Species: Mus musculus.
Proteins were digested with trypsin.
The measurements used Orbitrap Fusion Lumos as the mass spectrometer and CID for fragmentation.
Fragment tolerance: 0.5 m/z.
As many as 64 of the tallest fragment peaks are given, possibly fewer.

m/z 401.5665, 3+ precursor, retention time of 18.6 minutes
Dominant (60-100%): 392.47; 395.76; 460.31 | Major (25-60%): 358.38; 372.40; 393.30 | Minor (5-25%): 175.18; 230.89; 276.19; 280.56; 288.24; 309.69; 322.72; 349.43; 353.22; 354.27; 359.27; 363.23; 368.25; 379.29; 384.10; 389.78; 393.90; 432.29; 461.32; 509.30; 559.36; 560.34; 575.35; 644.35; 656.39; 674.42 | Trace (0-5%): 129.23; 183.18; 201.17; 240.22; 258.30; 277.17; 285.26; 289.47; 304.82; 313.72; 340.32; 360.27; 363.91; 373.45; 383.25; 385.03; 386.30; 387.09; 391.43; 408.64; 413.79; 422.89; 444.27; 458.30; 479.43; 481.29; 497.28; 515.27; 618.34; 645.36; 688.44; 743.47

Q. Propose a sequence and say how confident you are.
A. RKTEEVTALR, 0.99

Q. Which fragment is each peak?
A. 175.18 -> y1, 285.26 -> b2, 288.24 -> y2, 322.72 -> b5^2, 358.38 -> a3, 359.27 -> y3, 360.27 -> y3 13C, 368.25 -> b3-18, 372.40 -> b6^2, 386.30 -> b3, 395.76 -> precursor-18^3, 458.30 -> b8^2, 460.31 -> y4, 461.32 -> y4 13C, 497.28 -> b4-18, 559.36 -> y5, 560.34 -> y5 13C, 644.35 -> b5, 645.36 -> b5 13C, 688.44 -> y6, 743.47 -> b6